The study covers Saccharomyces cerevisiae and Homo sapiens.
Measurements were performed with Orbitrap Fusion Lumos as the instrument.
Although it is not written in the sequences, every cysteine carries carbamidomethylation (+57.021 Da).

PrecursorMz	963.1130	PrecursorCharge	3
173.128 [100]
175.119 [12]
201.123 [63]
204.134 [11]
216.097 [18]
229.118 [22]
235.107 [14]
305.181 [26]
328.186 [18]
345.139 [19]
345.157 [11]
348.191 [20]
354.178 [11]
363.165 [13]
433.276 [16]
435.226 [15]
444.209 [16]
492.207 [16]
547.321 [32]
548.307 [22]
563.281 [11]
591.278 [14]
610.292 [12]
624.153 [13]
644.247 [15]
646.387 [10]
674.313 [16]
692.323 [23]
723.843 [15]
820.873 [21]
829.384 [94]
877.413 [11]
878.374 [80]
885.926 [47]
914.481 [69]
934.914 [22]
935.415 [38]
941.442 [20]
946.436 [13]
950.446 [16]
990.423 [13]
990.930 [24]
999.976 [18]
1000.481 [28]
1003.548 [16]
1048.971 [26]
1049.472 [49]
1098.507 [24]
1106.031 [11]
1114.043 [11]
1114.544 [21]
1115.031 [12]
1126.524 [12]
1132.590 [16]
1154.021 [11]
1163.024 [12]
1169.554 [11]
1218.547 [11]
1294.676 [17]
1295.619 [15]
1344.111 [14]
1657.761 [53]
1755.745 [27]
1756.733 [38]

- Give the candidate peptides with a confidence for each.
  SIFSQEVVELPDS(+79.97)EDETQQVNKTGK, probability 95%

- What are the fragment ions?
  y2 (204.134); y3 (305.181); y4 (433.276); y5 (547.321); y6 (646.387); y9 (1003.548); y15^2 (878.374); y16^2 (934.914); y18^2 (1048.971); y19^2 (1098.507); y20^2 (1163.024); y23^2 (1344.111); b2 (201.123); b3 (348.191); b4 (435.226); b5 (563.281); b6 (692.323); b10 (1132.590); b15 (1755.745); y15-H3PO4^2 (829.384); y16-H3PO4^2 (885.926); y17-H3PO4^2 (950.446); y17-H2O^2 (990.423); y17-NH3^2 (990.930); y18-H3PO4^2 (999.976); y20-H3PO4^2 (1114.043); y20-H2O^2 (1154.021); y21-NH3^2 (1218.547); b6-H2O (674.313); b15-H3PO4 (1657.761); a2 (173.128); internal SQ (216.097); internal EV (229.118); internal FS (235.107); internal EVV (328.186); internal SQE (345.139); internal FSQ-H2O (345.157); internal FSQ (363.165); internal SQEV (444.209); internal FSQE (492.207); internal PDS(+79.97)ED (624.153); y16^2 13C (935.415); y18-H3PO4^2 13C (1000.481); y18^2 13C (1049.472); y20-H3PO4^2 13C (1114.544); y20-H3PO4^2 13C2 (1115.031); b15 13C (1756.733)

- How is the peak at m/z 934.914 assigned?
  m/z 934.914, ion y16^2, the last 16 residues (LPDSEDETQQVNKTGK), charge 2+.

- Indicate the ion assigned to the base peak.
  m/z 173.128: a2, the first 2 residues (SI), charge 1+, minus CO.